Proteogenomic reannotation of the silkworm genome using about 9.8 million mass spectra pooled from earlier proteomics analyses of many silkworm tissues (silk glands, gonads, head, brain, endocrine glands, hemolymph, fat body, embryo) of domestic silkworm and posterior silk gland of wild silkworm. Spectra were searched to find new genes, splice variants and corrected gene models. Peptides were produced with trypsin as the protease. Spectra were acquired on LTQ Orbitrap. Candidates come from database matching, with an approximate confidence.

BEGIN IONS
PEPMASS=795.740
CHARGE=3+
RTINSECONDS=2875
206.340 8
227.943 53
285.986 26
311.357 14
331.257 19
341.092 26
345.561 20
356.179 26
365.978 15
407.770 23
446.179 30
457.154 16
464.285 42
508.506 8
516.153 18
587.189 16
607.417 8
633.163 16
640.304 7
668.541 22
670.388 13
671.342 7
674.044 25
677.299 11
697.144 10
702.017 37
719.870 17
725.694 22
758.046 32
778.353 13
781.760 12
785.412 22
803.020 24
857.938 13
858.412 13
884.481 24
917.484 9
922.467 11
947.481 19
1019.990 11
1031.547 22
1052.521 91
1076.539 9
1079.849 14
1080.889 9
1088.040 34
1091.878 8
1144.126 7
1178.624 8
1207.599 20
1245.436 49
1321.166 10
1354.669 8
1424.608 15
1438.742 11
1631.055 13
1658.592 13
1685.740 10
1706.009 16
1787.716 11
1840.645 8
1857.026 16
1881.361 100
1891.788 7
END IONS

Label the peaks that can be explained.
y(6) 670.39; b(6) 671.34; y(17)^3+ 702.02; y(12)^2+ 719.87; y(18)^3+ 725.69; y(19)^3+ 758.05; y(7) 785.41; y(14)^2+ 857.94; y(8) 884.48; y(15)^2+ 922.47; b(8) 947.48; b(17)^2+ 1019.99; y(9) 1031.55; y(17)^2+ 1052.52; b(18)^2+ 1076.54; y(18)^2+ 1088.04; y(10) 1178.62; b(10) 1207.60; b(11) 1354.67; y(12) 1438.74

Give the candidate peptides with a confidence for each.
1. LPAPYEIYPYFFVDSHVISK, confident